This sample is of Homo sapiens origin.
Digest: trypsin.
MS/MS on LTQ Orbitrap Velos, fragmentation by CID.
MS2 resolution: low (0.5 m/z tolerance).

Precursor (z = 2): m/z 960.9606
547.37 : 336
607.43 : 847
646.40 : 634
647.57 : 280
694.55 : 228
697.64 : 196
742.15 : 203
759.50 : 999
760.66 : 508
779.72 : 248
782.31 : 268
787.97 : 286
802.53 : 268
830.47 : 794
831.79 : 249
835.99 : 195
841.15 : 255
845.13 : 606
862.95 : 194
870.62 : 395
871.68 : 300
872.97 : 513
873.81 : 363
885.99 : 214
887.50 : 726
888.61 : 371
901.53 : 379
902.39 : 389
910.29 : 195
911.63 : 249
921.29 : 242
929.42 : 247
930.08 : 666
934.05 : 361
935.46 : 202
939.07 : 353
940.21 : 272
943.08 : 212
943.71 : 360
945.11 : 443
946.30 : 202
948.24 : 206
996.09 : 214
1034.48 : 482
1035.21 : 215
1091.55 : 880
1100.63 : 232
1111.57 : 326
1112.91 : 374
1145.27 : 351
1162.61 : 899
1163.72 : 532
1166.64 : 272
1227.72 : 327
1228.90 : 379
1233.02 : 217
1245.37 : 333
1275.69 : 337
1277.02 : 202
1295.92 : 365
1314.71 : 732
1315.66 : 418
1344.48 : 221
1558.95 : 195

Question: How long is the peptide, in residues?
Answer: 18 residues in total.

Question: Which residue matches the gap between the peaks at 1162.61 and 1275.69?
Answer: Subtraction gives 113.08, which matches the residue mass of leucine or isoleucine (L/I) (113.08).

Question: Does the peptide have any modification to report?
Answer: The answer is no.

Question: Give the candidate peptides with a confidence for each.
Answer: YFHVVIAGPQDSPFEGGT
Assignment confidence: 99%
Close rivals: nothing close

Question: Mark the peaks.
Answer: 547.37 -> b_4; 607.43 -> y_6; 646.40 -> b_5; 647.57 -> b_5 M+1; 694.55 -> y_7; 759.50 -> b_6; 760.66 -> b_6 M+1; 802.53 -> a_7; 830.47 -> b_7; 872.97 -> b_16^2+; 887.50 -> b_8; 888.61 -> b_8 M+1; 901.53 -> b_17^2+; 1034.48 -> y_10; 1091.55 -> y_11; 1162.61 -> y_12; 1163.72 -> y_12 M+1; 1227.72 -> b_11; 1275.69 -> y_13; 1314.71 -> b_12; 1315.66 -> b_12 M+1; 1558.95 -> b_14

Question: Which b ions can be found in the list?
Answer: b4, b5, b6, b7, b8, b11, b12, b14, b16 and b17.

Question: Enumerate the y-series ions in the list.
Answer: y6, y7, y10, y11, y12 and y13.

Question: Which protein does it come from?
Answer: Ubiquitin-conjugating enzyme E2 N (UBE2N, P61088), residues 34 to 51.